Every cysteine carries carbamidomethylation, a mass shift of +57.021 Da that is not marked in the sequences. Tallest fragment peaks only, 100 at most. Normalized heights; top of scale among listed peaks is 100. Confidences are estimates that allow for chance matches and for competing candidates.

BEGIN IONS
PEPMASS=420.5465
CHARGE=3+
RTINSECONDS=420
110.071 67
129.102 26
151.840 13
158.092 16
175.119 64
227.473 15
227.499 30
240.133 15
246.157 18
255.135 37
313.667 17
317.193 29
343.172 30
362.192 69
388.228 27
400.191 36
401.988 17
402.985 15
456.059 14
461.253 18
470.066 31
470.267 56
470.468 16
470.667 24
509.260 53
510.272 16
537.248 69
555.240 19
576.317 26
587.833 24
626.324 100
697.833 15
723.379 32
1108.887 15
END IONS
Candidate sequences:
#1 RAN[+0.9840]GHPPEQPR (fairly confident)
Intensity explained: 52%; Backbone bonds with an ion: 5 of 10; From protein: Paralemmin 2 (PALM2, F1N1T3); Taxon: Bos taurus
Ions assigned: 110.07 -> imm. H | 158.09 -> y1-NH3 | 175.12 -> y1 | 313.67 -> y5++ | 343.17 -> b3 | 362.19 -> y6++ | 400.19 -> b4 | 509.26 -> a5 | 537.25 -> b5 | 626.32 -> y5 | 723.38 -> y6

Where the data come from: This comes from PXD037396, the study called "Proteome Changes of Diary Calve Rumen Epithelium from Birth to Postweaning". The biological source of the sample is Bos taurus. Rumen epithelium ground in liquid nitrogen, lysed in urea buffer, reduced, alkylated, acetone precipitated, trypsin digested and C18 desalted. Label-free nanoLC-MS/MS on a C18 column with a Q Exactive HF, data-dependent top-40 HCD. The sample: strain: Holstein; material: rumen epithelium. The proteins were cleaved with trypsin. Instrument: Q Exactive HF; fragmentation: HCD.